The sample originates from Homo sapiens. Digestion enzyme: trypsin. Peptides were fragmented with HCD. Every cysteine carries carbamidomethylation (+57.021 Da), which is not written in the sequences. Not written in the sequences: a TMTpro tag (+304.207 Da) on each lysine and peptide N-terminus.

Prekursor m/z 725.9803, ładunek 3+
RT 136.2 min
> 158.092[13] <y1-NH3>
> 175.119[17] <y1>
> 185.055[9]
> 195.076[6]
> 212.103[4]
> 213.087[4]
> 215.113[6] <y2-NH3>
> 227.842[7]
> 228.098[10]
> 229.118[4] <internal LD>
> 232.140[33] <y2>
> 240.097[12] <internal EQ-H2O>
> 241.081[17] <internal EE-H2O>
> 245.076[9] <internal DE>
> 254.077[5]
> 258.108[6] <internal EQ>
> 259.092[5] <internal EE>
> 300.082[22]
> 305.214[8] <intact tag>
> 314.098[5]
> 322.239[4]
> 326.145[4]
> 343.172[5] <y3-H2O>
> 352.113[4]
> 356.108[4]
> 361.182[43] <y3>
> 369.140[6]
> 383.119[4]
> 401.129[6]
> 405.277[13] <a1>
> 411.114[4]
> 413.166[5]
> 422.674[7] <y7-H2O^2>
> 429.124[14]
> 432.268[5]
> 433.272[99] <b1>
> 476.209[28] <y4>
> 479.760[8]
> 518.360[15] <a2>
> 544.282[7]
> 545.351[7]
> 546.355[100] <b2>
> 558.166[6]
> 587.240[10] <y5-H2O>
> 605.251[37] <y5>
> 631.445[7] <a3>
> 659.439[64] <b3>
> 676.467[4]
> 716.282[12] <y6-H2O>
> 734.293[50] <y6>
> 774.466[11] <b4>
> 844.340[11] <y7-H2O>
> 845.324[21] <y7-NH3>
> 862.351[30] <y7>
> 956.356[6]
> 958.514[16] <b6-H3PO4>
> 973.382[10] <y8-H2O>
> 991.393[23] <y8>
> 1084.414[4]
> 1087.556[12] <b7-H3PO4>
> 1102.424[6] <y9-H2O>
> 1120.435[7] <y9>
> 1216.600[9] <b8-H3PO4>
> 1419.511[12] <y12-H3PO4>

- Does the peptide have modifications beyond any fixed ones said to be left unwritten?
  Yes, the peptide bears phosphorylation on S5.

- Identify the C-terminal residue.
  Arginine, written R.

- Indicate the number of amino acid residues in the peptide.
  Its length is 15 residues.

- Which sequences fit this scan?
  1. QLLDS(+79.97)DEEQEEDEGR (0.99)

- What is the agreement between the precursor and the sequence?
  +0.6 ppm, based on a calculated m/z of 725.9799.

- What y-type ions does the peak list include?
  y1, y2, y3, y4, y5, y6, y7, y8 and y9.